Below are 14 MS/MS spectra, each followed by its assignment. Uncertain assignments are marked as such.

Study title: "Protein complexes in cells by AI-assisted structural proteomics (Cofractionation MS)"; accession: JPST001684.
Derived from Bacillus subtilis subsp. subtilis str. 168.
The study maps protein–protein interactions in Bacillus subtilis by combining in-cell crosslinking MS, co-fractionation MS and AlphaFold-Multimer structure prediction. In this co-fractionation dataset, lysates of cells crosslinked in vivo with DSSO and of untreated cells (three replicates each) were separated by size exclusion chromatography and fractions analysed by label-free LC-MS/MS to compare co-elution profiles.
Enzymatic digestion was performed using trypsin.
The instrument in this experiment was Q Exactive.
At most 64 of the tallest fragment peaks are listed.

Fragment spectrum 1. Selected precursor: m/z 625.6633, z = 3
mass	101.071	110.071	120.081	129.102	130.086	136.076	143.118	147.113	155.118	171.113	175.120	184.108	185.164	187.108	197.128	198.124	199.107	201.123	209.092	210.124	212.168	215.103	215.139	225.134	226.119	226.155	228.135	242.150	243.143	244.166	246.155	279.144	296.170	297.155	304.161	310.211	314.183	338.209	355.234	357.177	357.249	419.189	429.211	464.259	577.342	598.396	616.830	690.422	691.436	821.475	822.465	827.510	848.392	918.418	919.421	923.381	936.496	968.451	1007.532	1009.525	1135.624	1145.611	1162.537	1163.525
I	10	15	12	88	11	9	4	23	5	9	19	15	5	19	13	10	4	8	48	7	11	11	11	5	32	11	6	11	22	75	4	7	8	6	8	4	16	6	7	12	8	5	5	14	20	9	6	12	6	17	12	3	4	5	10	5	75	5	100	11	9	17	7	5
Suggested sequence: none found

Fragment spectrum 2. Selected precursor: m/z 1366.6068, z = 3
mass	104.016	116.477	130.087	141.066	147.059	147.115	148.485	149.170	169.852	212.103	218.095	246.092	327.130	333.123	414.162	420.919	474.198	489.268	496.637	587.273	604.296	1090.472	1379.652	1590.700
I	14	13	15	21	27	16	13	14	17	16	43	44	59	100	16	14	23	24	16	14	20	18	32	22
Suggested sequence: C[+71.0371]ASPNDFIFYNQLEGGNGSVVHSGDNLTGAGEGDDENVK
Est. probability: 60%
Peaks accounted for:
- y1-NH3, 130.087
- a1, 147.059
- y1, 147.115
- int. PN, 212.103
- a2, 218.095
- b2, 246.092
- int. PND, 327.130
- b3, 333.123
- int. SPND, 414.162
- int. PNDF, 474.198
- y4, 489.268
- y5-NH3, 587.273
- y5, 604.296
- y11, 1090.472
- y16, 1590.700

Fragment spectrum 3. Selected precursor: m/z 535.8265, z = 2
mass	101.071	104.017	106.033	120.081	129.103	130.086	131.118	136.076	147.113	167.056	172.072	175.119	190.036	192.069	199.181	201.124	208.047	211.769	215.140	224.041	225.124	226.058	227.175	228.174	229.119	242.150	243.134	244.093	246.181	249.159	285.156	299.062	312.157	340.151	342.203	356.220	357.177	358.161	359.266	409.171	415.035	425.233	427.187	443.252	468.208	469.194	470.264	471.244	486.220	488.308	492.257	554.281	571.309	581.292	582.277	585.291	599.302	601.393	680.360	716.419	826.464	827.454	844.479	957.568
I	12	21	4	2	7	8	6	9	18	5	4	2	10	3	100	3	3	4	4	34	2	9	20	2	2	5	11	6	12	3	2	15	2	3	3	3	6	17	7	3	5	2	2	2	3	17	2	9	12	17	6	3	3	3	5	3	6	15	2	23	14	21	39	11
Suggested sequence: unknown

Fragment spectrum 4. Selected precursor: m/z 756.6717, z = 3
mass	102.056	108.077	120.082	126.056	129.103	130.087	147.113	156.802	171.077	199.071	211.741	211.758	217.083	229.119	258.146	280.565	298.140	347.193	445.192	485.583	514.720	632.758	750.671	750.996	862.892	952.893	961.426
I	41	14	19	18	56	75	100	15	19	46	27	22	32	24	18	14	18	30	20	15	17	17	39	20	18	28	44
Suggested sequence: not identified

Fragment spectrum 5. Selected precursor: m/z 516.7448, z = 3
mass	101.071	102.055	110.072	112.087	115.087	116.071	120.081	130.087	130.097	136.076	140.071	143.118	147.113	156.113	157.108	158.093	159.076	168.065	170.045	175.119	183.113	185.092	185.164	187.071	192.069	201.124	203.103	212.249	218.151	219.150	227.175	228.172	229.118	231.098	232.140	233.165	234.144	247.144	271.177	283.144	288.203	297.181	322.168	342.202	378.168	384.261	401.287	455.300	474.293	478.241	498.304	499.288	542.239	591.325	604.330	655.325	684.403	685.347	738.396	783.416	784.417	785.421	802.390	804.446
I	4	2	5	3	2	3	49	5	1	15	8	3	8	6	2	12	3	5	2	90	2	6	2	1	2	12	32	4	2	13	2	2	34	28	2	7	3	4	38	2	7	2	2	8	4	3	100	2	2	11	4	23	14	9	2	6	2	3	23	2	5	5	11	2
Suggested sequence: no confident match

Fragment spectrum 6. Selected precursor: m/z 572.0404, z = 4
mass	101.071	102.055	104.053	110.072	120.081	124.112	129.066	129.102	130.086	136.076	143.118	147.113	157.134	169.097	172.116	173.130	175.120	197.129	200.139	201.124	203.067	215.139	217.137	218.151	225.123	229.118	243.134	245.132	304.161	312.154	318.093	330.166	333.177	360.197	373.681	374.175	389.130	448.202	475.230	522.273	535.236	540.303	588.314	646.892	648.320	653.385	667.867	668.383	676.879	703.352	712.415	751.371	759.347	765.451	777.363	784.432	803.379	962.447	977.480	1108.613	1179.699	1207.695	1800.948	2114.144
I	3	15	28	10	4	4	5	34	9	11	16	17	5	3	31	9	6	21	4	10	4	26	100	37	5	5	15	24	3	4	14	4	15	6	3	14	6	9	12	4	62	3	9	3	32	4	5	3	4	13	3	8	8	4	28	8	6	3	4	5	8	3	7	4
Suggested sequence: SGHDIVHGLIGPGIDASHAFER
Est. probability: 70%
Peaks accounted for:
- immonium E, 102.055
- immonium H, 110.072
- immonium F, 120.081
- y1, 175.120
- y2, 304.161
- y5 2+, 330.166
- b7 2+, 373.681
- y4, 522.273
- b8, 803.379

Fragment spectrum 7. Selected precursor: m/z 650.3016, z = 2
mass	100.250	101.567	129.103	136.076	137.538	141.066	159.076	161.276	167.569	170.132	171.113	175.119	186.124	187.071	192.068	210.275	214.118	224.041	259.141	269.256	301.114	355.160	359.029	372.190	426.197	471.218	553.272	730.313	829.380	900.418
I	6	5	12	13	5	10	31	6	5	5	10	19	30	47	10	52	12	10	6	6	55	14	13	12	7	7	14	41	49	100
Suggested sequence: no peptide assigned

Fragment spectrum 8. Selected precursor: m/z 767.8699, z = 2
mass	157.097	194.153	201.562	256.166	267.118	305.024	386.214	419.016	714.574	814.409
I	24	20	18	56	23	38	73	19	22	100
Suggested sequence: VGVM[+15.9949]FGNPETTPGGR
Est. probability: 45%
Runners-up: VGVMYGNPETTPGGR (confidence 30%)
Peaks accounted for for the first candidate:
- b2, 157.097
- b3, 256.166
- y4, 386.214
- y8, 814.409

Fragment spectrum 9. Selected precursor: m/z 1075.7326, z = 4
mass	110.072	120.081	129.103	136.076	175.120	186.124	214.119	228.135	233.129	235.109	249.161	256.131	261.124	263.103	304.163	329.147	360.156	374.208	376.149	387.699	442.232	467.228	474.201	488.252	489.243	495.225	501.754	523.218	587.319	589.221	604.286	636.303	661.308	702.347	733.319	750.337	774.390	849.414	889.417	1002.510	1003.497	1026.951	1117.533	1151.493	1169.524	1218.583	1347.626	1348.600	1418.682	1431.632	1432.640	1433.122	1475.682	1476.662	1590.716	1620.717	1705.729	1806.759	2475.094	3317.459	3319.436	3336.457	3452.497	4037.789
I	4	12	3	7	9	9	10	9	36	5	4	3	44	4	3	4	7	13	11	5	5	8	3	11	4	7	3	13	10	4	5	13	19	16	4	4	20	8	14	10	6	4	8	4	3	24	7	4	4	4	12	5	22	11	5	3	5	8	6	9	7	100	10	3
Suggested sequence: FDPYINVDPGTMSPYQHGEVFVTDDGAETDLDLGHYER
Est. probability: 99%
Modified residues: none
Intensity explained: 90%
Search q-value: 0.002
Peaks accounted for:
- immonium H, 110.072
- immonium F, 120.081
- immonium Y, 136.076
- y1, 175.120
- int. NV-CO, 186.124
- int. NV, 214.119
- int. IN, 228.135
- int. PY-CO, 233.129
- a2, 235.109
- int. PGT, 256.131
- int. PY, 261.124
- b2, 263.103
- y2, 304.163
- int. NVD, 329.147
- b3, 360.156
- int. PYI, 374.208
- int. DPY, 376.149
- y6 2+, 387.699
- int. INVD, 442.232
- y3, 467.228
- int. PGTMS, 474.201
- int. PYIN, 488.252
- a4, 495.225
- y8 2+, 501.754
- b4, 523.218
- int. PYINV, 587.319
- y4, 604.286
- b5, 636.303
- y5, 661.308
- int. PYINVD, 702.347
- b6-NH3, 733.319
- b6, 750.337
- y6, 774.390
- b7, 849.414
- y7, 889.417
- y8, 1002.510
- y18 2+, 1026.951
- y9, 1117.533
- y21 2+, 1169.524
- y10, 1218.583
- y11, 1347.626
- y12, 1418.682
- b26-H2O 2+, 1432.640
- b26-NH3 2+, 1433.122
- y13, 1475.682
- y14, 1590.716
- y15, 1705.729
- y16, 1806.759
- y22, 2475.094
- y30-NH3, 3319.436
- y30, 3336.457
- y36, 4037.789

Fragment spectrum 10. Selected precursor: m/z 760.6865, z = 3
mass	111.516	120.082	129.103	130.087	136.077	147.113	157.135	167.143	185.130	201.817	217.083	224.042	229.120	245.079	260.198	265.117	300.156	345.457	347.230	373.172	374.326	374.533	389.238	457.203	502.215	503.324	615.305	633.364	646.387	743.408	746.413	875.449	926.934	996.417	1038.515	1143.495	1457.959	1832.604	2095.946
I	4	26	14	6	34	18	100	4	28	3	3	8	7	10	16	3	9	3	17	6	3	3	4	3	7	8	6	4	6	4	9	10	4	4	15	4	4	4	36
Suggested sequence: unassigned

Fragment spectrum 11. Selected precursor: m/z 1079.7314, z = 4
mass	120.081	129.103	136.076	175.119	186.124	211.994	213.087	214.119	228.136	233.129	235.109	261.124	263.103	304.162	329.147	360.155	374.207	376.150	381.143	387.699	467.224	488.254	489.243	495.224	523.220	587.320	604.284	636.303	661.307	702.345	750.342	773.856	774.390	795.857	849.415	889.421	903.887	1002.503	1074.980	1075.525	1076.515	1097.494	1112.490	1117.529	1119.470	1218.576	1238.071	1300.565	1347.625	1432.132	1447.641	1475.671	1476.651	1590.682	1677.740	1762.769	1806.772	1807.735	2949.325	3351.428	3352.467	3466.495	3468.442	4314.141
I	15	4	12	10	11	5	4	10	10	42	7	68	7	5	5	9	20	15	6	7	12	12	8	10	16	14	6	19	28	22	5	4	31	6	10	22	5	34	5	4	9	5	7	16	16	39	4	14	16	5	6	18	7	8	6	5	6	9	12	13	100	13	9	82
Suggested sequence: FDPYINVDPGTM[+15.9949]SPYQHGEVFVTDDGAETDLDLGHYER
Est. probability: 98%
Modified residues: oxidation on M12
Intensity explained: 75%
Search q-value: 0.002
Peaks accounted for:
- immonium F, 120.081
- immonium Y, 136.076
- y1, 175.119
- int. NV-CO, 186.124
- int. DP, 213.087
- int. NV, 214.119
- int. IN, 228.136
- int. PY-CO, 233.129
- a2, 235.109
- int. PY, 261.124
- b2, 263.103
- y2, 304.162
- int. NVD, 329.147
- b3, 360.155
- int. PYI, 374.207
- int. DPY, 376.150
- y6 2+, 387.699
- y3, 467.224
- int. PYIN, 488.254
- a4, 495.224
- b4, 523.220
- int. PYINV, 587.320
- y4, 604.284
- b5, 636.303
- y5, 661.307
- int. PYINVD, 702.345
- b6, 750.342
- y6, 774.390
- y14 2+, 795.857
- b7, 849.415
- y7, 889.421
- y16 2+, 903.887
- y8, 1002.503
- y9, 1117.529
- y10, 1218.576
- y22 2+, 1238.071
- y11, 1347.625
- y25 2+, 1432.132
- y13, 1475.671
- b27-NH3 2+, 1476.651
- b32-H2O 2+, 1762.769
- y16, 1806.772
- y30, 3352.467

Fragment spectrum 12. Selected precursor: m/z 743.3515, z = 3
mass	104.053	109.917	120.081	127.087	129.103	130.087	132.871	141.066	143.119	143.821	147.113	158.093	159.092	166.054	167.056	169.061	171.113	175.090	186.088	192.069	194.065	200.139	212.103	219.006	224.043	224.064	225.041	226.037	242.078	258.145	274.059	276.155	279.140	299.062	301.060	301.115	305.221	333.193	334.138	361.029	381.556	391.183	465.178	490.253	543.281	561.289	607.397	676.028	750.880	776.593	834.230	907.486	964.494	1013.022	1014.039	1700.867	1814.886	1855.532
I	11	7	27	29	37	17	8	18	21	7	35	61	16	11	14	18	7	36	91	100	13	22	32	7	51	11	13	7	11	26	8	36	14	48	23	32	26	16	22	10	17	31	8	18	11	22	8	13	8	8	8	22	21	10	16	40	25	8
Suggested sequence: no confident match

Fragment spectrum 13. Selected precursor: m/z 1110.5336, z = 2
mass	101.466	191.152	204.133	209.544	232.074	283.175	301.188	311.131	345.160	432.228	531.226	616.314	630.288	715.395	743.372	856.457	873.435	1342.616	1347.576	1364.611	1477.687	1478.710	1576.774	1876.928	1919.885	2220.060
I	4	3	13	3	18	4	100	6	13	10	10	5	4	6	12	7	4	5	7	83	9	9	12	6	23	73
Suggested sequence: no reliable match

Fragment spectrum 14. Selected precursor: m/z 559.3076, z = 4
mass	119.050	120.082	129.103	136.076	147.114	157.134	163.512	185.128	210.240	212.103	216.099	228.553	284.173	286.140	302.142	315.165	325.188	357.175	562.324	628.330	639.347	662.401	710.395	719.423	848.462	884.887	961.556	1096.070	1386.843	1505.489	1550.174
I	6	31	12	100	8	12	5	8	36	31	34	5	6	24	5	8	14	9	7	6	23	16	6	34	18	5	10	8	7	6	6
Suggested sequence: no confident match